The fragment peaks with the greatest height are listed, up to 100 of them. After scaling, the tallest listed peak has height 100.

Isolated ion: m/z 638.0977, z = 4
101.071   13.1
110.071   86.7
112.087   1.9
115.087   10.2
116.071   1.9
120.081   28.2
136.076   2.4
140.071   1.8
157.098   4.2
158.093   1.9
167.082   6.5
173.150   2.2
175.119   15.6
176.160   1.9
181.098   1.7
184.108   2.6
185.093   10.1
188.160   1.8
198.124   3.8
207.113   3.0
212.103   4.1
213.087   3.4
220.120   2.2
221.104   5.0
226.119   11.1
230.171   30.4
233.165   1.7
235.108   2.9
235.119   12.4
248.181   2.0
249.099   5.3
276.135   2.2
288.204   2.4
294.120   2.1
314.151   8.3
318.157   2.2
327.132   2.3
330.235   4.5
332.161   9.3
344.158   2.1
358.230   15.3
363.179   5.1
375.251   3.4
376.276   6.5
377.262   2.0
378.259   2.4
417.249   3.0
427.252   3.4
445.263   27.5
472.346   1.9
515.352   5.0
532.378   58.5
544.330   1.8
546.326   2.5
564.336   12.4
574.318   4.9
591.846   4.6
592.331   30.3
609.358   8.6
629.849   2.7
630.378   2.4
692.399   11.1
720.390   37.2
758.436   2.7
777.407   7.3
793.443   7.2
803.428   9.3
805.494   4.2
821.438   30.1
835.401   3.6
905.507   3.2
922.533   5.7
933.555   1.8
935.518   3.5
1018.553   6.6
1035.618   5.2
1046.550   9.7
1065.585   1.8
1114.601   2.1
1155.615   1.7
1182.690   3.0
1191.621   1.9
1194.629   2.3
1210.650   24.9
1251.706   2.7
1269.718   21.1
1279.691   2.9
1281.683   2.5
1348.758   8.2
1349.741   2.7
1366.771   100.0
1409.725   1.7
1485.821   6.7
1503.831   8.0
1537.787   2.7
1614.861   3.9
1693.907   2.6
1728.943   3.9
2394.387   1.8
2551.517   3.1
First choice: [TMT6plex]-QSFQTPQHPSFLFQDK[TMT6plex]R
Assignment confidence: 99%
Formula: C111[13C]8H179N29[15N]2O31; Calculated mass: 2548.3592 Da; Explained intensity: 81%; Bonds covered: 13 of 16; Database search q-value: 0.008; Observed mass: 2548.362 Da; Cleavage: one end was not made by the enzyme; Order taken from the database: P6-Q7, F13-D15
Peaks accounted for: y1 175.119 | y2 532.378 | y5 922.533 | y6 1035.618 | y7 1182.690 | y7 2+ 591.846 | y8 1269.718 | y9 1366.771 | y10 1503.831 | y12 1728.943 | b1 358.230 | b2 445.263 | b3 592.331 | b4 720.390 | b5 821.438 | b7 1046.550 | y1-NH3 158.093 | y2-NH3 515.352 | y3-NH3 630.378 | y4-NH3 758.436 | y5-NH3 905.507 | y8-H2O 1251.706 | y9-H2O 1348.758 | y9-NH3 1349.741 | y10-H2O 1485.821 | y11-NH3 1614.861 | b2-H2O 427.252 | b3-H2O 574.318 | b5-H2O 803.428 | a1 330.235 | a3 564.336 | a4 692.399 | a5 793.443 | a7 1018.553 | internal-PS-CO 157.098 | internal-PS-H2O 167.082 | internal-PS 185.093 | internal-PQ-CO 198.124 | internal-SF-CO 207.113 | internal-PQ 226.119 | internal-SF 235.108 | internal-HP 235.119 | internal-FQ 276.135 | internal-PSF-H2O 314.151 | internal-PSF 332.161 | internal-PQH 363.179 | Imm-Q 101.071 | Imm-H 110.071 | Imm-R-NH3 112.087 | Imm-F 120.081 | intact tag 230.171

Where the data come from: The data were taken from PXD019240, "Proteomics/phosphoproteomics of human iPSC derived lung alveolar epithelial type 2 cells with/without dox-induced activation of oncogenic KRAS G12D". Source species: Homo sapiens. Human iPSC-derived alveolar epithelial type 2 cells (iAEC2s) engineered with a doxycycline-inducible oncogenic KRAS G12D cassette were used to model the earliest events of lung adenocarcinoma initiation. Dox-exposed and vehicle-exposed cells were compared by TMT-labelled deep proteomics and phosphoproteomics; all eight samples were pooled in one TMT set, so every run holds both conditions. Recorded for this sample: strain: iPSC line with NKX2-1 GFP and SFTPC tdTomato reporters; material: iPSC-derived alveolar epithelial type 2 cells; genotype: doxycycline-inducible KRAS G12D in AAVS1; extract: whole proteome; tmt mix: doxycycline vs vehicle. Digestion protease: trypsin. The mass spectrometer used for acquisition was Q Exactive HF-X. The peak lists were processed by MaxQuant, which moves fragments of known charge to their 1+ m/z.